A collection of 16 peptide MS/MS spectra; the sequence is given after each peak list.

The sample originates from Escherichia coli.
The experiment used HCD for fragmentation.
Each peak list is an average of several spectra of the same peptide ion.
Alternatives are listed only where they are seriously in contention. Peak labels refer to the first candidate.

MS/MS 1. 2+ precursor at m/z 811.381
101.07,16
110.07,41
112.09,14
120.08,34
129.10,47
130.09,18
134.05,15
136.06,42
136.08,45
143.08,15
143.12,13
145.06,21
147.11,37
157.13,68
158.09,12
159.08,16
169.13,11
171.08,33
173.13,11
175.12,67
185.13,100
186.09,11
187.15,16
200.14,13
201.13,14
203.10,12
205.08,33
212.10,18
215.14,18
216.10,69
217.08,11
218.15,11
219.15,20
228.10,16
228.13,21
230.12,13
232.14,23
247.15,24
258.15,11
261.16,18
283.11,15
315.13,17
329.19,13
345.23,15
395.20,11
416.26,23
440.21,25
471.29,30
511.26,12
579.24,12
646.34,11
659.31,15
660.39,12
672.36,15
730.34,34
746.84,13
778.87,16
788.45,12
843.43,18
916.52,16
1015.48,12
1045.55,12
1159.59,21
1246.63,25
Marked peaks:
y1 134.05
a2 157.13
b2 185.13
y2 205.08
int. AAGD 315.13
b6-H2O 511.26
b8 730.34
b9 843.43
b11 1015.48
First choice: IAAGDTSNLGDTSTLAD
Reliability: 0.90
Bond coverage: 6 of 16 | Taxon: Escherichia coli

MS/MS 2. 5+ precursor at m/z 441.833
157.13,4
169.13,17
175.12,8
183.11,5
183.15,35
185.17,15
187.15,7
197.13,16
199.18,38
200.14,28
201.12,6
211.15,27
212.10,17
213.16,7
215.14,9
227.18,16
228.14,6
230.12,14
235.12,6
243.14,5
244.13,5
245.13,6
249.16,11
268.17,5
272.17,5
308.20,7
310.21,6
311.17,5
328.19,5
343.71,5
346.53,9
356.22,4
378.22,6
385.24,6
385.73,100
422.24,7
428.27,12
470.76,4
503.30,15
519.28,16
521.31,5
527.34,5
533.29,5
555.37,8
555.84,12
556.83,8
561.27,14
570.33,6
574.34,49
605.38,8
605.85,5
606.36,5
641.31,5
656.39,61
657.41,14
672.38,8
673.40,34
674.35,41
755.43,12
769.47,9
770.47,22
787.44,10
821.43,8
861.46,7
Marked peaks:
a2 249.16
b5(2+) 311.17
y9(3+) 346.53
y3 422.24
y8(2+) 470.76
y4-H2O 503.30
y9(2+) 519.28
y4 521.31
y6 755.43
First choice: IYTKDISFEAPNAPHVFQK
Reliability: 0.90
Bond coverage: 6 of 18 | Taxon: Escherichia coli

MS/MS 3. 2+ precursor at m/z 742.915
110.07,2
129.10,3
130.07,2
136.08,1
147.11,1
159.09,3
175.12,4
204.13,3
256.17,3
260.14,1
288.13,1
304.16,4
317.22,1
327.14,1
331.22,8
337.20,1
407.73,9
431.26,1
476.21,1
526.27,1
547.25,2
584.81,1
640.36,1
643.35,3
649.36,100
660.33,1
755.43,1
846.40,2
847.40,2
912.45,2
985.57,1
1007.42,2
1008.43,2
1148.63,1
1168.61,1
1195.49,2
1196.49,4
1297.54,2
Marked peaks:
H immonium 110.07
y1-H2O 129.10
Y immonium 136.08
y1 147.11
y2 204.13
y3 317.22
b3 337.20
y4 431.26
b11(2+) 584.81
y12(2+) 643.35
y10 985.57
y11 1148.63
b11 1168.61
First choice: KAHYDGVLGINIGK
Reliability: 0.90
Bond coverage: 7 of 13 | Taxon: Escherichia coli

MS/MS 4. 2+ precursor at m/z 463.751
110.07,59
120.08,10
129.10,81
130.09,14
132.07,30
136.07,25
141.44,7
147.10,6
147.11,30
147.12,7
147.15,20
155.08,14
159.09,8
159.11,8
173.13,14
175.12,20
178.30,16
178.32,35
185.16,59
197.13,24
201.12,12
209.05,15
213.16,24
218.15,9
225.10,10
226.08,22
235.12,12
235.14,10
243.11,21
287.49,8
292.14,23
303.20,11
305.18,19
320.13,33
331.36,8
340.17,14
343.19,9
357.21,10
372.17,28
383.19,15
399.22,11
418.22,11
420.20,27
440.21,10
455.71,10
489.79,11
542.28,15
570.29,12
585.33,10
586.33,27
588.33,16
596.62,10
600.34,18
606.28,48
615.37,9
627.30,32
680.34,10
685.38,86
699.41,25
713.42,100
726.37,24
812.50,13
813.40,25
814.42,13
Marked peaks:
y1-H2O 129.10
y1-NH3 130.09
y1 147.11
a2 173.13
b2 201.12
b4 357.21
y5 570.29
y6 627.30
y7 726.37
y8 813.40
y8 13C 814.42
First choice: ISVGPDNPK
Reliability: 0.90
Bond coverage: 5 of 8 | Taxon: Escherichia coli

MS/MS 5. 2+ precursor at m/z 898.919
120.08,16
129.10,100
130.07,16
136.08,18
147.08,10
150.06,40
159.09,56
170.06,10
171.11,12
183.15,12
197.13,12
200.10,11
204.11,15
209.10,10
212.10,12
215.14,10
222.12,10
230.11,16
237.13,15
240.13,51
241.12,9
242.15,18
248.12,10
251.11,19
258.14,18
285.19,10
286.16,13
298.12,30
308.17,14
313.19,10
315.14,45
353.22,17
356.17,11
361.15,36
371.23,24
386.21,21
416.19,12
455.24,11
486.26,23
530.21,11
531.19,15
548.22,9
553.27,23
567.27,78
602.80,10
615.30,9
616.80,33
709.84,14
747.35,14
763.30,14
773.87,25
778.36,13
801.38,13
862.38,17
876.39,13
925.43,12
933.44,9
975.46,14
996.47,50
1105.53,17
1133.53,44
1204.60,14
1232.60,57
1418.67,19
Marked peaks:
F immonium 120.08
Y immonium 136.08
y1 150.06
W immonium 159.09
int. AH 209.10
int. QT-H2O 212.10
int. QT 230.11
int. HV 237.13
b2-H2O 240.13
b2-NH3 241.12
y2 251.11
b2 258.14
int. VW 286.16
int. AHV 308.17
int. WQ 315.14
b3-H2O 353.22
int. FAH 356.17
y3-H2O 361.15
b3 371.23
int. WQT 416.19
int. FAHV 455.24
b4 486.26
b9(2+) 567.27
b5 615.30
b10(2+) 616.80
b11(2+) 709.84
b12(2+) 773.87
b6 778.36
y6 801.38
b7 925.43
b8 996.47
a9 1105.53
b9 1133.53
a10 1204.60
b10 1232.60
b11 1418.67
First choice: KEIDEYFAHVWQTM
Reliability: 0.99
Bond coverage: 12 of 13 | Taxon: Escherichia coli

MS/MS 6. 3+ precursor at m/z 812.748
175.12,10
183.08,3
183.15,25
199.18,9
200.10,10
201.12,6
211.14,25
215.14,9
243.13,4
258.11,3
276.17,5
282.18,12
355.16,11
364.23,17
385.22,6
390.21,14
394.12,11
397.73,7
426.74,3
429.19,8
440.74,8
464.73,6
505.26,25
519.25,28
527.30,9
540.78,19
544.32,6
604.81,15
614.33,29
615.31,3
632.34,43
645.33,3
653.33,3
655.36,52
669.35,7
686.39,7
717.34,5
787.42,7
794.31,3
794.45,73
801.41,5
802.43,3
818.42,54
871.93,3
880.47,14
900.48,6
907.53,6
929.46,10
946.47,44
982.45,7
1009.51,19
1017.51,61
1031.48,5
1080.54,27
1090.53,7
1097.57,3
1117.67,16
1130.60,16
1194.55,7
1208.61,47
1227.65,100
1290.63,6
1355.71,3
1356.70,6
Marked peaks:
y1 175.12
int. PL-CO 183.15
a2 199.18
int. AQ 200.10
int. PL 211.14
int. IE-CO 215.14
int. IE 243.13
int. QE 258.11
y2 276.17
int. PLA 282.18
int. PQE 355.16
b3 364.23
y3 390.21
int. HYQ 429.19
b7(2+) 440.74
y7-H2O(2+) 464.73
b8(2+) 505.26
y4 519.25
b4 527.30
b9(2+) 540.78
y10(2+) 614.33
y5-NH3 615.31
y5 632.34
b5 655.36
y6 818.42
b7 880.47
y7 946.47
b8 1009.51
y8 1017.51
b9 1080.54
y9 1130.60
y10 1227.65
First choice: IIHYQPQEAQ[Deamidated]PLAQWIENTR
Reliability: 0.99
Bond coverage: 16 of 19 | Taxon: Escherichia coli

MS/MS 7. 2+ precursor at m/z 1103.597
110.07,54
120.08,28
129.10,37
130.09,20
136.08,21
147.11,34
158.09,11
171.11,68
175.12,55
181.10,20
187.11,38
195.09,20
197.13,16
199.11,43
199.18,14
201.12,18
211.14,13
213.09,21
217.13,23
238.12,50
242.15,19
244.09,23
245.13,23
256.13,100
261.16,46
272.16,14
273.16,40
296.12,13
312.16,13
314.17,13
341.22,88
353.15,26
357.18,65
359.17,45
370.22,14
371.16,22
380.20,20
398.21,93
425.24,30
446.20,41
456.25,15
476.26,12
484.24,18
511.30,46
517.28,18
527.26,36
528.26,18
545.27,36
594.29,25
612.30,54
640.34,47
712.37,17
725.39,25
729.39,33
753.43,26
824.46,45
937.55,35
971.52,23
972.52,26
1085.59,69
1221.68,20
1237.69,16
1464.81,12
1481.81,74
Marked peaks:
H immonium 110.07
F immonium 120.08
y1-H2O 129.10
y1-NH3 130.09
y1 147.11
b2 171.11
int. PT-H2O 181.10
y2-NH3 187.11
int. HG 195.09
int. PT 199.11
int. LP 211.14
int. DP 213.09
int. PF-CO 217.13
int. PTG-H2O 238.12
b3 242.15
int. GAD 244.09
int. PF 245.13
int. PTG 256.13
y3 261.16
int. TGL 272.16
int. ALE 314.17
b4 357.18
int. PFN 359.17
int. DPTG 371.16
y4-H2O 380.20
y4 398.21
int. PFNS 446.20
y5 511.30
int. PFNSV 545.27
b7-H2O 594.29
b7 612.30
y6 640.34
b8 725.39
y7 753.43
y8 824.46
y9 937.55
y12 1237.69
y14 1481.81
First choice: IGADPTGLPFNSVIALELHGGK
Reliability: 0.99
Bond coverage: 14 of 21 | Taxon: Escherichia coli

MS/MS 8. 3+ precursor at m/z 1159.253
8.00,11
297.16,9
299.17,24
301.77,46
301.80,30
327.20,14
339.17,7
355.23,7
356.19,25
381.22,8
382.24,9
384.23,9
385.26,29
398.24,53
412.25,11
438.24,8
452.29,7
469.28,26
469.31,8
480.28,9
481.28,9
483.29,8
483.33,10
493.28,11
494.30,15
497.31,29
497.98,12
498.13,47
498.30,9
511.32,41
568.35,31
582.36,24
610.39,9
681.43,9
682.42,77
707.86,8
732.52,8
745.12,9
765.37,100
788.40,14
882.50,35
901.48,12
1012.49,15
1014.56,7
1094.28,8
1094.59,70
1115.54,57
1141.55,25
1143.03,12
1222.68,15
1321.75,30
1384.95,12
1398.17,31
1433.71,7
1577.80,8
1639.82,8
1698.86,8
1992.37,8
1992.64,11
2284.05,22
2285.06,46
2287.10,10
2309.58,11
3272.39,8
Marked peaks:
int. APGA 297.16
int. LVN 327.20
int. NAVA 356.19
int. VNAV 384.23
y3 385.26
int. LVNA 398.24
a5 483.33
b5-NH3 494.30
b5 511.32
y5-NH3 568.35
b6 610.39
b7 681.43
y6 682.42
y8 882.50
y10 1094.59
y21(2+) 1143.03
y11 1222.68
y12 1321.75
y27(2+) 1398.17
y28(2+) 1433.71
y21 2285.06
First choice: ILVNAVAPGAIATPMN[Deamidated]GMDDSDVKPDAEPSIPLR
Reliability: 0.90
Bond coverage: 10 of 33 | Taxon: Escherichia coli

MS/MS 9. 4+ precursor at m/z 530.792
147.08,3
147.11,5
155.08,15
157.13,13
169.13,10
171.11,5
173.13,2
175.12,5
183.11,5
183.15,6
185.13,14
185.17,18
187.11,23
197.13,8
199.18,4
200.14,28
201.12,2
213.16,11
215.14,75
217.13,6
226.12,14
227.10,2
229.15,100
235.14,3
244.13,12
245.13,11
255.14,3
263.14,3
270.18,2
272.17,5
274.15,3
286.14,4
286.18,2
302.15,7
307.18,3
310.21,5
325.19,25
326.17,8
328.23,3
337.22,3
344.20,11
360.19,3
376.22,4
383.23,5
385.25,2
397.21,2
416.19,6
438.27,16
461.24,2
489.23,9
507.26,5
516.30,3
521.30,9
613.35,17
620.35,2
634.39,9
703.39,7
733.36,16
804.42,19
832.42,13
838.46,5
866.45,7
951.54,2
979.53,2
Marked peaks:
y1 175.12
y2-NH3 255.14
y2 272.17
b5-H2O(2+) 286.18
y5(2+) 307.18
y3 385.25
y4 516.30
y5 613.35
b6 703.39
a7 838.46
b7 866.45
a8 951.54
b8 979.53
First choice: IRAFTNYLPGFNIPMLPR
Reliability: 0.90
Bond coverage: 8 of 17 | Taxon: Escherichia coli

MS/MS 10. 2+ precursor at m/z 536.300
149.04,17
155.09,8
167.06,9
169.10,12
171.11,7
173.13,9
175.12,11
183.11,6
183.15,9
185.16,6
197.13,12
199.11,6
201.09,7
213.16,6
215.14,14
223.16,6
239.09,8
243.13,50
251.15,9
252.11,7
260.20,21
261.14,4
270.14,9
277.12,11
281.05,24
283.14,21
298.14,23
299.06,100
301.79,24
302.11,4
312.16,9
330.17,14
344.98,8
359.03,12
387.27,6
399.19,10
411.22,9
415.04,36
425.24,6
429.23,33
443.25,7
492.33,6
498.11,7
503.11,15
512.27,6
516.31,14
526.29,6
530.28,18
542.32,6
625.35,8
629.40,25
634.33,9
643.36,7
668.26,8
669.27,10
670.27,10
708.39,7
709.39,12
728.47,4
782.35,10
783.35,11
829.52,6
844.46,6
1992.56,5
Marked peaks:
a2 215.14
b2 243.13
y2 261.14
int. TPA 270.14
int. PAE 298.14
b3-H2O 312.16
b3 330.17
int. TPAE 399.19
y4-H2O 411.22
b4-H2O 425.24
y4 429.23
b4 443.25
y5-H2O 512.27
y5 530.28
b5 542.32
b6-H2O 625.35
b6 643.36
First choice: IESLVTPAEL
Reliability: 0.99
Bond coverage: 6 of 9 | Taxon: Escherichia coli

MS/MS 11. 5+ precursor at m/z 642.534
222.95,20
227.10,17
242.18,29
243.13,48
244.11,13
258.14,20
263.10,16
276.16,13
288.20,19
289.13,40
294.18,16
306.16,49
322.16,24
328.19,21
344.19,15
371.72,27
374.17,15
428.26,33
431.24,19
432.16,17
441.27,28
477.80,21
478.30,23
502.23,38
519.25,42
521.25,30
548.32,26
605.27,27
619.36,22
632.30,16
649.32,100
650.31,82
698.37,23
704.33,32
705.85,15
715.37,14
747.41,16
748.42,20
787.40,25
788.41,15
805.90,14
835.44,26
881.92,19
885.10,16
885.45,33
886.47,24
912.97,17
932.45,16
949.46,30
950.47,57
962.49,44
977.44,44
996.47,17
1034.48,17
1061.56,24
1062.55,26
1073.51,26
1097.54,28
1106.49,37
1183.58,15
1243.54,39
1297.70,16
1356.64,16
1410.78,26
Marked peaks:
b2 243.13
y2 276.16
y4 521.25
y5-H2O 632.30
y5 650.31
y23(3+) 885.45
y8 977.44
y9 1106.49
y10 1243.54
y11 1356.64
First choice: IEALKPFGGIRIEDN[Deamidated]VVIHENNVENMTR
Reliability: 0.90
Bond coverage: 9 of 27 | Taxon: Escherichia coli

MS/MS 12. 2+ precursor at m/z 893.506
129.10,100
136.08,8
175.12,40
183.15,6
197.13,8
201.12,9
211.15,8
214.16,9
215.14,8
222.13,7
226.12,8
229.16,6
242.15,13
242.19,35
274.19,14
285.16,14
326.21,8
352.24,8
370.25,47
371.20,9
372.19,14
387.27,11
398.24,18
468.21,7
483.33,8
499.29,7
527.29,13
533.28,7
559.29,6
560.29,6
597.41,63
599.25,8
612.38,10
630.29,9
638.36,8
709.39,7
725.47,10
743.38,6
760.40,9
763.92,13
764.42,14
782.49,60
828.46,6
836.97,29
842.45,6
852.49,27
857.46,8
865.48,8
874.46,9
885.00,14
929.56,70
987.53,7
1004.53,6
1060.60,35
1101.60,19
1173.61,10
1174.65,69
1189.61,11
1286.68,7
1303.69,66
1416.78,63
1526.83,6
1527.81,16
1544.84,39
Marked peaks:
y1 175.12
int. PL-CO 183.15
int. PL 211.15
int. QL-CO 214.16
int. QP 226.12
int. QL 242.15
b2 242.19
y2 274.19
b3-H2O 352.24
b3 370.25
int. QLE 371.20
y3 387.27
b4 483.33
int. KQLE 499.29
y5 597.41
b5 612.38
b6-NH3 709.39
y6 725.47
y13-H2O(2+) 763.92
y13-H2O(2+) 13C 764.42
y7 782.49
y14-NH3(2+) 828.46
y14(2+) 836.97
b7 857.46
parent-NH3(2+) 885.00
y8 929.56
b8 1004.53
y9 1060.60
y10 1174.65
b10 1189.61
y11 1303.69
y12 1416.78
y13-H2O 1526.83
y13-NH3 1527.81
y13 1544.84
First choice: IKQLENMFGQPLLVR
Reliability: 0.99
Bond coverage: 13 of 14 | Taxon: Escherichia coli

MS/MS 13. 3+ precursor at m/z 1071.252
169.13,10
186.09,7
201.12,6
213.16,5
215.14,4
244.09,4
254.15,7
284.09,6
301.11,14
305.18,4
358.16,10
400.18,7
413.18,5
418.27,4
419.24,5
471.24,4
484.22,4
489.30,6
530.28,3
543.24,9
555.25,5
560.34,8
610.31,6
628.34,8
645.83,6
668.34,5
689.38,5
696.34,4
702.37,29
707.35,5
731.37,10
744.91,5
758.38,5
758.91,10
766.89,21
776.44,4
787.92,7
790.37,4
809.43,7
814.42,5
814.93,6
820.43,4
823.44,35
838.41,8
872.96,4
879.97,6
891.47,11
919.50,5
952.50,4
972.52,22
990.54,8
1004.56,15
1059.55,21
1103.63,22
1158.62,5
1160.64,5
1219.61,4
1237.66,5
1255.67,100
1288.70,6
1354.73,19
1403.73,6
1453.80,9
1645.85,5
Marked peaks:
int. GQ 186.09
int. IV 213.16
int. QD 244.09
int. GQD 301.11
y3 305.18
int. DLE 358.16
int. VGQD 400.18
int. PWE 413.18
y4 418.27
b4 419.24
int. DLEI 471.24
int. PWEA 484.22
y5 489.30
y10(2+) 530.28
int. PWEAA 555.25
y6 560.34
y12(2+) 628.34
int. PWEAAL 668.34
y7 689.38
int. PVSPWE 696.34
b13(2+) 702.37
int. PHPLFD 707.35
b14(2+) 758.91
b7 776.44
b15-H2O(2+) 814.42
b15-H2O(2+) 13C 814.93
b15(2+) 823.44
b16(2+) 879.97
b8 891.47
y9 972.52
b9 1004.56
y10 1059.55
b10 1103.63
y11 1158.62
b11 1160.64
y12-H2O 1237.66
y12 1255.67
b12 1288.70
y13 1354.73
b13 1403.73
y14 1453.80
b15 1645.85
First choice: IAPHPLFDIVGQDLEIVVPVSPWEAALGTK
Reliability: 0.99
Bond coverage: 21 of 29

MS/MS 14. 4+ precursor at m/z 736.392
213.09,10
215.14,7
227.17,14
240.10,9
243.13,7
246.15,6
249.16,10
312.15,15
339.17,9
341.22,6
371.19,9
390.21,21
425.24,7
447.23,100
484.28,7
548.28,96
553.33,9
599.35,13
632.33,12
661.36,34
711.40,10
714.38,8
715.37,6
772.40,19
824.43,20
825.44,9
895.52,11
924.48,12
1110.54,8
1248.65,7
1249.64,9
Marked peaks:
int. PD 213.09
int. LT 215.14
b2 227.17
int. LE 243.13
y2 246.15
int. PDV 312.15
int. VQL 341.22
int. LEQ 371.19
y4 390.21
int. PDVI 425.24
y5 447.23
b4 484.28
y6 548.28
y7 661.36
b6 711.40
y8 824.43
y8 13C 825.44
b8 895.52
y12 1248.65
y12 13C 1249.64
First choice: ILEQVQLALDN[Deamidated]AQEKPDVIYLTGGSAR
Reliability: 0.90
Bond coverage: 11 of 26 | Taxon: Escherichia coli

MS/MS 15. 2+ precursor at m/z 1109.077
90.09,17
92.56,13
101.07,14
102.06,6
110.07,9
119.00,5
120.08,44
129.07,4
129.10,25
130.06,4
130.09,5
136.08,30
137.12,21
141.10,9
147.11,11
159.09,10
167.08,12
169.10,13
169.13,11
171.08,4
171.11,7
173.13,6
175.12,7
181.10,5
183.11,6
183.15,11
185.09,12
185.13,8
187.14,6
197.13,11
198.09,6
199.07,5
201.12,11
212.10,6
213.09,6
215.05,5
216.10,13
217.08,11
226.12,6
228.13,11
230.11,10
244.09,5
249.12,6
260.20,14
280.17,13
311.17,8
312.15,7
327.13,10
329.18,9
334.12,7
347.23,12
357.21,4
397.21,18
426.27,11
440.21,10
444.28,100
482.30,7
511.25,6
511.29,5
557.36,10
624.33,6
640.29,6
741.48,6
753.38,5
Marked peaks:
Q immonium 101.07
E immonium 102.06
F immonium 120.08
y1-H2O 129.10
y1-NH3 130.09
y1 147.11
b2 228.13
y2 260.20
b3-H2O 311.17
b3-NH3 312.15
b3 329.18
y3 347.23
int. PLDA 397.21
y4-H2O 426.27
b4-NH3 440.21
y4 444.28
y5 557.36
y7 741.48
First choice: INTQCTFVEN[Deamidated]PLDALIPSLK
Reliability: 0.85
Bond coverage: 8 of 19 | Taxon: Escherichia coli

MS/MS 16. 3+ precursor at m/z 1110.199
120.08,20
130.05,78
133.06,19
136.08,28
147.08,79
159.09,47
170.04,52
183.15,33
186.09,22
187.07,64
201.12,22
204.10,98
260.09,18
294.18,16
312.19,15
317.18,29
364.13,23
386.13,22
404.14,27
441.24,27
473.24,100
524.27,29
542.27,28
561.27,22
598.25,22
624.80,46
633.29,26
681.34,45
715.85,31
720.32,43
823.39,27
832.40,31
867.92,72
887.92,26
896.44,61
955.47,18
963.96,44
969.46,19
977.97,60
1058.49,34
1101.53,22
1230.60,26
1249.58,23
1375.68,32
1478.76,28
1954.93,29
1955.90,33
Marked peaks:
y1-NH3 130.05
Y immonium 136.08
y1 147.08
y2-H2O 186.09
y2-NH3 187.07
b2 201.12
y2 204.10
int. SGD 260.09
int. PIT-H2O 294.18
int. PIT 312.19
y3 317.18
int. PITE 441.24
b11(2+) 624.80
y7 633.29
b12(2+) 681.34
b13-H2O(2+) 715.85
y8 720.32
b15-H2O(2+) 823.39
b15(2+) 832.40
b16(2+) 867.92
b17-NH3(2+) 887.92
b17(2+) 896.44
b18-NH3(2+) 969.46
b18(2+) 977.97
b10-H2O 1101.53
b18 1954.93
First choice: ISEETHHALTELSTNAGYPITETLSGSGDLGQ
Reliability: 0.90
Bond coverage: 12 of 31 | Taxon: Escherichia coli